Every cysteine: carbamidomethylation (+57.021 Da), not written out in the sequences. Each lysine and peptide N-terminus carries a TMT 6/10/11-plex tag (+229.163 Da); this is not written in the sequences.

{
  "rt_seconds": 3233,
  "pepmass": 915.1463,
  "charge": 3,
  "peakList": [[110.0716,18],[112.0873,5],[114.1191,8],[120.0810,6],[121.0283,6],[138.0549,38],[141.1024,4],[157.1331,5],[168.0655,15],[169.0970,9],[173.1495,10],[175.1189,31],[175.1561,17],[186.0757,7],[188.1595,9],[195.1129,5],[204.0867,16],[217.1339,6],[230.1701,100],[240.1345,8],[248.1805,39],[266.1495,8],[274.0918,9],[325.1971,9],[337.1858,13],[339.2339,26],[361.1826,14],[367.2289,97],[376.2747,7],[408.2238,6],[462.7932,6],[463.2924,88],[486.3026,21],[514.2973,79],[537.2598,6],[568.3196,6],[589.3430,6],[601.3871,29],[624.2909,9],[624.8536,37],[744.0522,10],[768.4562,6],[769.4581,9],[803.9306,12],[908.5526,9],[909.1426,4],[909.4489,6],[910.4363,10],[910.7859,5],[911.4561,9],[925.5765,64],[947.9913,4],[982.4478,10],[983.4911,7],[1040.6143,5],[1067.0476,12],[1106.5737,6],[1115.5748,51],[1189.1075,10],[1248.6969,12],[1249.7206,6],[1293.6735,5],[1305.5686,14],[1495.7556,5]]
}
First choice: HFPPAAATDTAADAHDPARPGAK, probable, 90%
Modifications: only the fixed ones; Molecular formula: C115[13C]8H189N33[15N]2O36; Mass error: -2.7 ppm; Backbone bonds with an ion: 9 of 22; From protein: Alpha-2-macroglobulin (A2M, Q7SIH1); Location: 941-963; Measured neutral mass: 2742.417 Da
Peak labels: 110.0716 = imm H | 112.0873 = imm R-NH3 | 120.0810 = imm F | 141.1024 = PA-CO internal | 169.0970 = PA internal | 195.1129 = PP internal | 230.1701 = cleaved tag | 240.1345 = PAA internal | 266.1495 = PPA internal | 325.1971 = PAR internal | 337.1858 = PPAA internal | 339.2339 = a1+ | 367.2289 = b1+ | 376.2747 = y1+ | 408.2238 = PPAAA internal | 463.2924 = y7++ | 486.3026 = a2+ | 514.2973 = b2+ | 601.3871 = y4+ | 624.8536 = y10++ | 744.0522 = y21+++ | 803.9306 = y14++ | 908.5526 = y7-NH3+ | 909.1426 = parent-H2O+++ | 925.5765 = y7+ | 1040.6143 = y8+ | 1067.0476 = y20++ | 1106.5737 = y21-H2O++ | 1115.5748 = y21++ | 1189.1075 = y22++ | 1248.6969 = y10+

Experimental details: Origin (species): Bos taurus. Conditions of this sample: material: serum. The proteins underwent trypsin digestion. Instrument | Q Exactive.